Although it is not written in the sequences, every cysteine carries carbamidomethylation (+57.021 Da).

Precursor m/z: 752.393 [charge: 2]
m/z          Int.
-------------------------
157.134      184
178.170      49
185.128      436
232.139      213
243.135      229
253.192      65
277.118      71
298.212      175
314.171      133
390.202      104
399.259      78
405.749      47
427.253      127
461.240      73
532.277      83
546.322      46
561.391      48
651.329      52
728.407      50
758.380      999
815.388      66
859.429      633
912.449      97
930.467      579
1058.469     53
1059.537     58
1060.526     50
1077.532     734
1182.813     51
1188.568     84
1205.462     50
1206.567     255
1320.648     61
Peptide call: LALEFATPVNTDGR (confidence 99%)
Mods: none | Formula: C66H106N18O22 | Calculated mass: 1502.7729 Da | Matched intensity: 89% | Bonds covered: 7 of 13 | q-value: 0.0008 | Observed mass: 1502.771 Da | Residues whose order the peaks leave open: L1-A2, P8-D12, G13-R14
Matched peaks: 758.380 (y7) | 1077.532 (y10) | 859.429 (y8) | 930.467 (y9) | 185.128 (b2) | 1206.567 (y11) | 243.135 (internal LE) | 232.139 (y2) | 157.134 (a2) | 298.212 (b3) | 314.171 (internal ALE) | 427.253 (b4) | 390.202 (internal LEF) | 912.449 (y9-H2O) | 1188.568 (y11-H2O) | 399.259 (a4) | 461.240 (internal ALEF) | 277.118 (internal EF) | 1059.537 (y10-H2O) | 651.329 (y12-H2O++) | 728.407 (b7-H2O)

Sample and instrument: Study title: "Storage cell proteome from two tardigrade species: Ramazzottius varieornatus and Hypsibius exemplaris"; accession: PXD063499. The study's record names Ramazzottius varieornatus and Hypsibius exemplaris. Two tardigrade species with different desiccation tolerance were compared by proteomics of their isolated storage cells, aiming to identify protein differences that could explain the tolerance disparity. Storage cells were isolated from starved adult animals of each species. The proteins had been digested by trypsin. The peptide ions were fragmented by HCD; the mass spectrometer was Orbitrap Exploris 480.